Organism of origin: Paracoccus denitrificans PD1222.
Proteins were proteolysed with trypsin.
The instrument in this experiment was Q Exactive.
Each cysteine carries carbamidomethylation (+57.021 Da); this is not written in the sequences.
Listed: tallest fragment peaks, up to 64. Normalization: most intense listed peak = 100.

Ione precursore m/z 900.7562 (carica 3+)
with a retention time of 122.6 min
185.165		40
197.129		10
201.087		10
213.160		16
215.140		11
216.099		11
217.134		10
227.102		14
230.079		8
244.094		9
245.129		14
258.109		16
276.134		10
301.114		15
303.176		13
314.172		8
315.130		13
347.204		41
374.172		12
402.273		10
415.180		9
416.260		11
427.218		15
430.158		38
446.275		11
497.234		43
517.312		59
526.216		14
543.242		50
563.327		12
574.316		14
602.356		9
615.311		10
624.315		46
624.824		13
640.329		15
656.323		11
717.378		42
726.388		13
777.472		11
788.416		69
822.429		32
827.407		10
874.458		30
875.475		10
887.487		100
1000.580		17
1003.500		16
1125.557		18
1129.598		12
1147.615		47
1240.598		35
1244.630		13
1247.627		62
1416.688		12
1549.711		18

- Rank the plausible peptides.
  DNAELIELGEAEGDDEIVADAEAALK
Estimated confidence: highly likely, 90%

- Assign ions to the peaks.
  230.079  b2+
258.109  internal GEA
301.114  b3+
314.172  internal AEL
315.130  internal NAE
402.273  y4+
430.158  b4+
526.216  b5-NH3+
543.242  b5+
602.356  y6+
656.323  b6+
717.378  y7+
788.416  y8+
887.487  y9+
1000.580  y10+
1129.598  y11+
1244.630  y12+
1416.688  y14+

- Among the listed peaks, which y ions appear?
  y4, y6, y7, y8, y9, y10, y11, y12 and y14.

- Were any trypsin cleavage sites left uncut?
  There are none.

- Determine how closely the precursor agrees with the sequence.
  m/z (calc) = 900.7627; error = -7.2 ppm.